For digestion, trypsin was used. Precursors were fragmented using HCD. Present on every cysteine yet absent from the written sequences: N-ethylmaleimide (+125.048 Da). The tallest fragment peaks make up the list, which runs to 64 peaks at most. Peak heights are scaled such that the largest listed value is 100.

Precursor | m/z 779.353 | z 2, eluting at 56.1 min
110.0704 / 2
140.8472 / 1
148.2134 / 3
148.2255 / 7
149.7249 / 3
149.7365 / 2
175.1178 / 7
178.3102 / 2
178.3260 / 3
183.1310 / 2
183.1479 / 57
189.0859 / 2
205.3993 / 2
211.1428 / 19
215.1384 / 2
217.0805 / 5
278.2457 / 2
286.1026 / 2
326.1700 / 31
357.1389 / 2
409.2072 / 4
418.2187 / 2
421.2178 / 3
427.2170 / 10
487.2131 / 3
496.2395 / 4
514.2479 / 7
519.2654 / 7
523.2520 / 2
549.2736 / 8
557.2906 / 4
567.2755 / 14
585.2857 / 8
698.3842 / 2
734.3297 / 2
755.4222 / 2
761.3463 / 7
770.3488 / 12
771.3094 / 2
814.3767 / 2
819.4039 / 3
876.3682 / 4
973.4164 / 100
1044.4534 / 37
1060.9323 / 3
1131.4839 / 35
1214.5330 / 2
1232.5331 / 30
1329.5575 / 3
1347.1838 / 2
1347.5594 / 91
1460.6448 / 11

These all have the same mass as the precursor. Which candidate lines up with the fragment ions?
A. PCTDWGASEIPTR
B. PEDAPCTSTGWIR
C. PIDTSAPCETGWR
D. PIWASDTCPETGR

It is C, PIDTSAPCETGWR. Match counts for b and y ions: 2 for A, 2 for B, 16 for C and 4 for D.

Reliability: 99%
Peak labels: y1 = 175.12 | a2 = 183.15 | internal TS = 189.09 | b2 = 211.14 | internal DT = 217.08 | b3 = 326.17 | b4-H2O = 409.21 | y3 = 418.22 | b4 = 427.22 | y7²⁺ = 487.21 | b5-H2O = 496.24 | b5 = 514.25 | y4 = 519.27 | a6 = 557.29 | b6-H2O = 567.28 | b6 = 585.29 | precursor-H2O²⁺ = 770.35 | y6 = 876.37 | y7 = 973.42 | y8 = 1044.45 | y9 = 1131.48 | y10-H2O = 1214.53 | y10 = 1232.53 | y11-H2O = 1329.56 | y11 = 1347.56 | y12 = 1460.64